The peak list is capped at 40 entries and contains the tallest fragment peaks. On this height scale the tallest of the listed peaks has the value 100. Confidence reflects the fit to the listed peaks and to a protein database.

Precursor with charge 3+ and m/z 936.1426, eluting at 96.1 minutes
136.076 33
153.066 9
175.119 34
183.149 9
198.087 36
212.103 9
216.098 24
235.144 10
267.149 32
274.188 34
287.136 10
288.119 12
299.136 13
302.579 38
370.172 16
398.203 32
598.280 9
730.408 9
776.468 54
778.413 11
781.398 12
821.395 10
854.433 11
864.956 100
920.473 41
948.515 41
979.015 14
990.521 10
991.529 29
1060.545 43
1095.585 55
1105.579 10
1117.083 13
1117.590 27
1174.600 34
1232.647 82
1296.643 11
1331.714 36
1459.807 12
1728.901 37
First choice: ASGATADLYVEPGDKVHFGDLFLEVR - 99%
Molecular formula: C127H192N32O40; Mass error: +3.1 ppm; Explained intensity: 78%; Bonds covered: 15 of 25; From protein: persulfide dioxygenase (KK1_029395, A0A151S287); Species: Cajanus cajan
Identified fragments:
- 864.956: y15++
- 1232.647: y10
- 1095.585: y9
- 776.468: y6
- 1060.545: y18++
- 948.515: y8
- 920.473: y16-H2O++
- 1728.901: y15
- 1331.714: y11
- 198.087: b3-H2O
- 175.119: y1
- 274.188: y2
- 1174.600: y20++
- 136.076: Y immonium
- 398.203: int(PGDK)
- 1117.590: y19++ 13C
- 216.098: b3
- 370.172: b5-H2O
- 979.015: y17++
- 1117.083: y19++
- 288.119: int(TAD)
- 1459.807: y12
- 287.136: b4
- 730.408: y12++

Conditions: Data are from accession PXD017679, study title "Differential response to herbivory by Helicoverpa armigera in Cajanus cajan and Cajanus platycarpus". Species of origin: Cajanus cajan. Protease used: trypsin. What were the spectra measured on? Q Exactive HF.